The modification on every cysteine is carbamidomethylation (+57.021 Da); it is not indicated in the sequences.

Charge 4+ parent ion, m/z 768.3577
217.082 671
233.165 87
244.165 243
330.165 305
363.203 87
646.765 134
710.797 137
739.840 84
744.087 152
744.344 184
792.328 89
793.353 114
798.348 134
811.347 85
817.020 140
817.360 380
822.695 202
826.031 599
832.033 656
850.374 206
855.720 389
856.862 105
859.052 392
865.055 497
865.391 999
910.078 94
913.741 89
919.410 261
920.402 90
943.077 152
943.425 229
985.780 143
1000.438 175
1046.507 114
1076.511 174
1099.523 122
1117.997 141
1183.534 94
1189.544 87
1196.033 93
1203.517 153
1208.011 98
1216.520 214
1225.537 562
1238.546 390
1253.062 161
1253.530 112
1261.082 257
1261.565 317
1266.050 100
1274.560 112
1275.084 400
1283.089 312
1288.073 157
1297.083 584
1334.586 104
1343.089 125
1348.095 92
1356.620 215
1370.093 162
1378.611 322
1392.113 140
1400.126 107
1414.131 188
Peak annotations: 865.39 y(22)+++, 217.08 b(2), 832.03 b(21)+++, 1297.08 b(22)++, 865.06 b(22)+++, 1238.55 b(21)-H2O++, 1378.61 b(23)++, 330.17 b(3), 919.41 b(23)+++, 244.17 y(2), 1414.13 b(24)++, 1370.09 b(23)-NH3++, 1288.07 b(22)-H2O++, 943.08 b(24)+++, 985.78 b(25)+++, 798.35 b(20)+++, 1189.54 y(20)++, 363.20 int YAK
Candidate sequences:
  SELFTDIYVGEQYEHRTTQGTVYAKP with a calcium ion in place of two protons (+37.947 Da); the site is not settled (0.40)
Observed mass: 3069.402 Da

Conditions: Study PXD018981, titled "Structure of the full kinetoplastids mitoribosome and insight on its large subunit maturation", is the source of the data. Species in the dataset: Leishmania tarentolae and Trypanosoma cruzi cruzi. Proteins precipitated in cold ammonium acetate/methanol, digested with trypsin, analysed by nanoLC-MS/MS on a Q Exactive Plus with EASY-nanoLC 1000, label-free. The peptides result from digestion with trypsin.